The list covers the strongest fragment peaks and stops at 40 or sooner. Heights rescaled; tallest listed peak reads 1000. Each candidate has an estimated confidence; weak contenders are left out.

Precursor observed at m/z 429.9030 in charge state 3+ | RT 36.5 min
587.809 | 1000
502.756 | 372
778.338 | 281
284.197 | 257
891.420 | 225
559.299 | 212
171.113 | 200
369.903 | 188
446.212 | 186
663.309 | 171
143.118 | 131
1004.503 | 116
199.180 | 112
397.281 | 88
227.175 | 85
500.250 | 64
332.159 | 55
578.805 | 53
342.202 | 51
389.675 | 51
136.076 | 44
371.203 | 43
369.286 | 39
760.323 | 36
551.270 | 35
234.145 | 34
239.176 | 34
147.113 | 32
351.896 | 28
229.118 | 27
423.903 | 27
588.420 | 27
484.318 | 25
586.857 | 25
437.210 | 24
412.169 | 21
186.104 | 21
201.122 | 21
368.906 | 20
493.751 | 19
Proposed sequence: IGILLDYEHSK
Probability: 0.99
Runners-up: none
Molecular formula: C59H94N14O18
Monoisotopic mass: 1286.6871 Da
Share of listed intensity explained: 91%
Stretches of unproven order: none
Fragment matches:
136.076 → immonium Y
143.118 → a2
147.113 → y1
171.113 → b2
186.104 → y3^2
199.180 → internal IL-CO
201.122 → internal LD-CO
227.175 → internal IL
229.118 → internal LD
234.145 → y2
284.197 → b3
332.159 → y5^2
342.202 → internal LLD
369.286 → a4
371.203 → y3
389.675 → y6^2
397.281 → b4
423.903 → prec-H2O^3
437.210 → y7-H2O^2
446.212 → y7^2
493.751 → y8-H2O^2
500.250 → y4
502.756 → y8^2
559.299 → y9^2
578.805 → y10-H2O^2
587.809 → y10^2
663.309 → y5
760.323 → y6-H2O
778.338 → y6
891.420 → y7
1004.503 → y8

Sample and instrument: The sample: run type: standard. Tandem mass spectra were obtained by HCD. Origin: chemical peptide synthesis.